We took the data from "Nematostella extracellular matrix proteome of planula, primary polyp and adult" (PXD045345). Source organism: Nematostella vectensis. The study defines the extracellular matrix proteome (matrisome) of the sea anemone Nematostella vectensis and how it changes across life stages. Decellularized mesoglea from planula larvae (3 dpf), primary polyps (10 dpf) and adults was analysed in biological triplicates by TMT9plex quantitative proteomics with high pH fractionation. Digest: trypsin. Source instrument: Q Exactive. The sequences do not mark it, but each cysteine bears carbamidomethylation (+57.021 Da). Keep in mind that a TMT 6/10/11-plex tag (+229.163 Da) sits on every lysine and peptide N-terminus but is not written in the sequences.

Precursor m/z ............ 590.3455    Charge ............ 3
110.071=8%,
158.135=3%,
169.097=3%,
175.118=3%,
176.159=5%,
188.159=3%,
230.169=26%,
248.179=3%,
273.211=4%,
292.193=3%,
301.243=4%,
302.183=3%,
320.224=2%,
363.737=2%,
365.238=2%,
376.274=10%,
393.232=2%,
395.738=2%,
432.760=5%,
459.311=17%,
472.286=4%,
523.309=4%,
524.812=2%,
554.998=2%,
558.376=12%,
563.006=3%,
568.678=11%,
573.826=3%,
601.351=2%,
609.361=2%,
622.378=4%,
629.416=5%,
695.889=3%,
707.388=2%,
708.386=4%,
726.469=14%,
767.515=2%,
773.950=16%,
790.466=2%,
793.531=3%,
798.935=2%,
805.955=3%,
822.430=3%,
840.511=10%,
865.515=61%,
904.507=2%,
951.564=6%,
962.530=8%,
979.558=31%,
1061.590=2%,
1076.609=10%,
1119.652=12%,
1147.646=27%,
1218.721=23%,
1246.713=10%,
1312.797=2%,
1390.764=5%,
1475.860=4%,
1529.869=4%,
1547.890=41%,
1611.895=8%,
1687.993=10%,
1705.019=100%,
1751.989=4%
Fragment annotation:
230.169 whole tag
363.737 y5-64^2+
365.238 a1
376.274 y1
393.232 b1
395.738 y5^2+
459.311 y2-64
523.309 y2
558.376 y3-64
622.378 y3
629.416 y4-64
726.469 y5-64
790.466 y5
840.511 y6-64
865.515 b3
904.507 y6
951.564 a4
962.530 b4-17
979.558 b4
1076.609 b5
1119.652 a6
1147.646 b6
1218.721 a7
1246.713 b7
1312.797 y8-64
Peptide matches:
  YKDNPAVM(ox)K - very strong, 99%
Modifications: oxidation on M8
Elemental formula: C71[13C]12H136N15[15N]3O21S
Share of listed intensity explained: 51%
Protein match: Endothelin-converting enzyme 1 (NEMVEDRAFT_v1g172129, A7SMH5)
Position in protein: 62-70
Species: Nematostella vectensis
Measured neutral mass: 1768.015 Da
Stretches of unproven order: K2-D3